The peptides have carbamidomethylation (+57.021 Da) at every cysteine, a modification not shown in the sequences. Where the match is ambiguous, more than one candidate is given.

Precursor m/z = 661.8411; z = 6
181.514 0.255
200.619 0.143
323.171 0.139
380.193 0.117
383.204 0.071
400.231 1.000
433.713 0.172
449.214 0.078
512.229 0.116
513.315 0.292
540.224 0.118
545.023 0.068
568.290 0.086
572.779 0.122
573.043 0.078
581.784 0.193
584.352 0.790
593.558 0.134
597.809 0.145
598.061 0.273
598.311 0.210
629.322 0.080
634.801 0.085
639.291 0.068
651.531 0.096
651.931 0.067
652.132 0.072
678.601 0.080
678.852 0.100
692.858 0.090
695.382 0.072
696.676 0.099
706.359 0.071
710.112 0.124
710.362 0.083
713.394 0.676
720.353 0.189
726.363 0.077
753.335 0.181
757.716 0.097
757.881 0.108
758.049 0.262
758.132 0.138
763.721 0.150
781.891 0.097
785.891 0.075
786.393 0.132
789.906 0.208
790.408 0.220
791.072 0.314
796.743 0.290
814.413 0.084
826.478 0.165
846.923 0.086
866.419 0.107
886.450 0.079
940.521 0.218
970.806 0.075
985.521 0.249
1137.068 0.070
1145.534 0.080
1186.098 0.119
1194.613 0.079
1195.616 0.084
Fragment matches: 400.23 y4+, 200.62 y4++, 513.32 y5+ +L, 584.35 y6+ +A, 713.39 y7+ +E, 826.48 y8+ +L, 940.52 y9+ +N, 692.86 y13++, 789.91 y15++ +PP, 581.78 b12++, 763.72 b23+++, 1194.61 b24++ +V, 796.74 b24+++, 383.20 y4-NH3+, 695.38 y7-H2O+, 1145.53 b12-NH3+, 572.78 b12-H2O++, 629.32 b13-H2O++, 1186.10 b24-NH3++, 323.17 PPQ internal, 380.19 PPQG internal, 540.22 PPQGC internal, 639.29 PPQGCV internal, 790.41 y15++ isotope
Peptide: QQDAAAHLAAANIQPVSHGSHALVPPQGCVNLEALPAGR, 90%
Modifications: only the fixed ones
Error: -1.2 ppm
Source protein: Dynein axonemal heavy chain 7 (CHLRE_05g244250v5, A0A2K3DSC5)
Measured neutral mass: 3965.003 Da
Stretches of unproven order: Q1-N12, I13-L23, Q27-V30, P36-R39

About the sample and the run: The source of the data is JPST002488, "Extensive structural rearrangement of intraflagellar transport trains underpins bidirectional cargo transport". Sample from Chlamydomonas reinhardtii. Recorded for this sample: strain: CC-4422 (dhc1b-3, mt+); genotype: dhc1b-3 temperature-sensitive dynein-2 heavy chain mutant; material: cilia; treatment: 34 °C for 10 hours, in situ DSSO cross-linking; medium: Tris-acetate-phosphate (TAP); extract: DSSO cross-linked peptides, size exclusion chromatography fraction; fraction: SEC B2. Protease for the digest: trypsin. What were the spectra measured on? Orbitrap Eclipse.